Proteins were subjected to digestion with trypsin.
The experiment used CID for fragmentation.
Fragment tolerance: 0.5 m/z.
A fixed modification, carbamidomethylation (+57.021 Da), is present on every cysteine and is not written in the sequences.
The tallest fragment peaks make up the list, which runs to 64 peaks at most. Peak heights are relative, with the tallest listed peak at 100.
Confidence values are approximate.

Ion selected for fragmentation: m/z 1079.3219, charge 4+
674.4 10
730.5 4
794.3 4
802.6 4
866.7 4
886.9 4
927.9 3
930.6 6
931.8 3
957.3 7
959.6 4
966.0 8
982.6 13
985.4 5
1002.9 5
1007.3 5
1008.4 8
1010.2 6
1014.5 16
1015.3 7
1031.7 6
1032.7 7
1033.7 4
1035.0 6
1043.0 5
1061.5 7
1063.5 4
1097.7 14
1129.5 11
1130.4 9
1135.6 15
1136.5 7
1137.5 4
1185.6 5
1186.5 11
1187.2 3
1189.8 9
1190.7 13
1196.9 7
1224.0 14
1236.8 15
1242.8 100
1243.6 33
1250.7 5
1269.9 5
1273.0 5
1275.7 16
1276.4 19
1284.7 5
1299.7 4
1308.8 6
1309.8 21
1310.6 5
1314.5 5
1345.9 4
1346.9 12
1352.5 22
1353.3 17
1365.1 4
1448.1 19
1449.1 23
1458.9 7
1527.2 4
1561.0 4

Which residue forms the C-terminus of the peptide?
Arginine (R).

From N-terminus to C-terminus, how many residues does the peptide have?
Residue count: 39.

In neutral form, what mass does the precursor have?
Using (m/z − 1.00728) × 4, the mass is 4313.258 Da.

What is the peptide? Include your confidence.
FIETVGTYNPVAKPAEVKIDEELALKWLQTGAKPSDTVR (confident)

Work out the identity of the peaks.
674.4	y_6
802.6	y_7
930.6	y_9
1014.5	y_10-NH3
1031.7	y_10
1097.7	y_30^3
1129.5	y_20^2 or y_31-H2O^3
1135.6	y_31^3
1185.6	y_21^2
1189.8	y_32^3
1242.8	y_34^3
1275.7	b_12-NH3 or y_35^3
1448.1	y_26^2
1458.9	y_13

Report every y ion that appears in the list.
y6, y7, y9, y10, y13, y21, y26, y30, y31, y32 and y34.